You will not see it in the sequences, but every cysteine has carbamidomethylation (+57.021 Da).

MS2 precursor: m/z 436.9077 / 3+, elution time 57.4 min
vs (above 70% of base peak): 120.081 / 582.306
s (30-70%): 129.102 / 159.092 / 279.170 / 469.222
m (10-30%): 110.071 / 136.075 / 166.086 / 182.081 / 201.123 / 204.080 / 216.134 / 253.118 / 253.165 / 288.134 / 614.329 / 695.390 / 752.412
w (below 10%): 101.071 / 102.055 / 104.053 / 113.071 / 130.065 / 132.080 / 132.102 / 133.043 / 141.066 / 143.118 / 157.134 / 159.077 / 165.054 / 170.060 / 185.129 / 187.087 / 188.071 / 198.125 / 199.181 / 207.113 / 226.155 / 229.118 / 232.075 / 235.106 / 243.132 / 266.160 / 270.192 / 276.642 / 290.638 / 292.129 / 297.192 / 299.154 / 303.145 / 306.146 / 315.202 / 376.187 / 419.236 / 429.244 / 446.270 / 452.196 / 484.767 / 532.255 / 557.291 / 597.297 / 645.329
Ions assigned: [(182.081, "y1 +Y"), (469.222, "y3 +RM"), (582.306, "y4 +I"), (695.390, "y5 +L"), (752.412, "y6 +G"), (216.134, "b2 +SK"), (315.202, "b3 +V"), (429.244, "b4 +N"), (614.329, "b6 +QG"), (452.196, "y3-NH3"), (198.125, "b2-H2O"), (297.192, "b3-H2O"), (597.297, "b6-NH3"), (299.154, "b6-NH3++"), (101.071, "Q immonium"), (104.053, "M immonium"), (136.075, "Y immonium")]
Leading candidate: SKVNQGLIRMY (confidence 0.99)
Formula: C57H97N17O16S; Theoretical neutral mass: 1307.7020 Da; Intensity explained: 33%; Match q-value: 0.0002; Protein's organism: Homo sapiens

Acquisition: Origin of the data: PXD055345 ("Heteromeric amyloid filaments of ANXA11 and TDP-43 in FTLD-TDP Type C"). The sample was obtained from Homo sapiens. Recorded for this sample: material: prefrontal cortex, sarkosyl-insoluble filament extract; clinical group: FTLD-TDP type C; extract: sarkosyl-insoluble, chymotrypsin digest; fraction: 2. Protease for the digest: chymotrypsin. Recorded with HCD fragmentation (instrument: Q Exactive Plus).